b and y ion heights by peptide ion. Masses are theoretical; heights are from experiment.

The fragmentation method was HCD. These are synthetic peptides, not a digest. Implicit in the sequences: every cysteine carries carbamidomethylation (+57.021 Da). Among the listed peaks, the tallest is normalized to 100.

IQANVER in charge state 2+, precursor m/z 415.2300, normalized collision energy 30
175.119 <18> (y1)
242.150 <14> (b2)
304.162 <5> (y2)
358.688 <1> (y6^2+)
403.230 <3> (y3)
517.273 <13> (y4)
588.310 <100> (y5)
716.369 <40> (y6)

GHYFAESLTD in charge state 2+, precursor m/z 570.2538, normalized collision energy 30
134.045 <14> (y1)
195.088 <26> (b2)
235.092 <100> (y2)
348.177 <1> (y3)
358.151 <23> (b3)
396.669 <4> (b7^2+)
503.735 <12> (b9^2+)
505.219 <9> (b4)
576.257 <13> (b5)
705.299 <25> (b6)
792.331 <44> (b7)
905.415 <22> (b8)

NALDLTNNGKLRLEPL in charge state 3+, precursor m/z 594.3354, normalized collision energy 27
132.102 <4> (y1)
186.087 <43> (b2)
229.155 <40> (y2)
299.171 <21> (b3)
358.197 <1> (y3)
414.198 <4> (b4)
520.317 <2> (y9^2+)
577.338 <8> (y10^2+)
627.382 <4> (y5)
627.862 <33> (y11^2+)
684.404 <40> (y12^2+)
740.466 <5> (y6)
741.917 <100> (y13^2+)
776.926 <3> (b14^2+)
798.459 <97> (y14^2+)
833.978 <9> (y15^2+)
925.583 <3> (y8)
1039.626 <2> (y9)
1153.669 <2> (y10)

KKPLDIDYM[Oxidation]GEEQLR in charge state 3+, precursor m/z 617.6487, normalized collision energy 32
129.102 <22> (b2^2+)
175.119 <10> (y1)
257.197 <12> (b2)
288.203 <6> (y2)
291.684 <1> (b5^2+)
348.226 <1> (b6^2+)
405.740 <8> (b7^2+)
416.262 <10> (y3)
439.705 <7> (y7^2+)
467.334 <3> (b4)
487.271 <7> (b8^2+)
521.237 <7> (y8^2+)
545.304 <28> (y4)
560.789 <5> (b9^2+)
582.361 <8> (b5)
589.300 <1> (b10^2+)
653.821 <2> (b11^2+)
674.347 <12> (y5)
695.445 <5> (b6)
718.342 <2> (b12^2+)
731.368 <100> (y6)
797.875 <6> (y13^2+)
810.472 <16> (b7)
878.404 <19> (y7)
973.535 <9> (b8)
1041.467 <5> (y8)
1156.494 <5> (y9)
1384.605 <2> (y11)

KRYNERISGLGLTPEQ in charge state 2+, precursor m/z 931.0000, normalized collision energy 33
147.076 <38> (y1)
276.119 <8> (y2)
285.203 <12> (b2)
373.172 <100> (y3)
448.267 <3> (b3)
474.219 <21> (y4)
524.288 <1> (b8^2+)
552.799 <4> (b9^2+)
562.310 <5> (b4)
609.341 <5> (b10^2+)
637.852 <10> (b11^2+)
644.325 <1> (y6)
691.352 <18> (b5)
694.394 <10> (b12^2+)
744.918 <24> (b13^2+)
793.444 <3> (b14^2+)
847.453 <5> (b6)
857.965 <88> (b15^2+)
1170.648 <8> (y11)
1576.797 <3> (y14)

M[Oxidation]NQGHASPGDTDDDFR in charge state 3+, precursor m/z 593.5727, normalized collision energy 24
262.086 <8> (b2)
292.616 <3> (b5^2+)
322.187 <31> (y2)
328.134 <3> (b6^2+)
371.650 <23> (b7^2+)
384.662 <10> (y6^2+)
390.144 <3> (b3)
437.214 <4> (y3)
448.688 <10> (b9^2+)
506.201 <15> (b10^2+)
519.212 <100> (y9^2+)
552.241 <16> (y4)
556.725 <13> (b11^2+)
562.728 <10> (y10^2+)
584.225 <3> (b5)
614.238 <3> (b12^2+)
655.262 <9> (b6)
667.268 <27> (y5)
695.287 <8> (y13^2+)
729.265 <10> (b14^2+)
742.294 <39> (b7)
759.316 <10> (y14^2+)
768.316 <19> (y6)
816.338 <11> (y15^2+)
883.343 <12> (y7)
940.364 <15> (y8)
1011.395 <4> (b10)
1037.417 <21> (y9)

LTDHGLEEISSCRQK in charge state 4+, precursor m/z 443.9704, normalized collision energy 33
147.113 <9> (y1)
215.139 <11> (b2)
296.155 <3> (y4^2+)
339.671 <11> (y5^2+)
383.187 <32> (y6^2+)
383.690 <12> (b7^2+)
431.272 <4> (y3)
439.729 <14> (y7^2+)
481.905 <30> (y12^3+)
504.251 <7> (y8^2+)
504.753 <3> (b9^2+)
520.247 <7> (y13^3+)
553.930 <14> (y14^3+)
568.772 <6> (y9^2+)
591.303 <17> (y4)
625.314 <6> (y10^2+)
653.825 <25> (y11^2+)
678.335 <39> (y5)
722.354 <12> (y12^2+)
765.367 <100> (y6)
766.373 <34> (b7)
878.451 <14> (y7)
895.416 <6> (b8)
1007.494 <5> (y8)
1008.500 <4> (b9)

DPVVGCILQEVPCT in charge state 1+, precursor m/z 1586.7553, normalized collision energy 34
213.087 <11> (b2)
280.096 <11> (y2)
312.155 <100> (b3)
377.149 <94> (y3)
411.224 <76> (b4)
468.245 <41> (b5)
476.217 <11> (y4)
628.276 <93> (b6)
733.319 <3> (y6)
741.360 <97> (b7)
854.444 <61> (b8)
982.503 <22> (b9)
1111.545 <29> (b10)
1210.614 <7> (b11)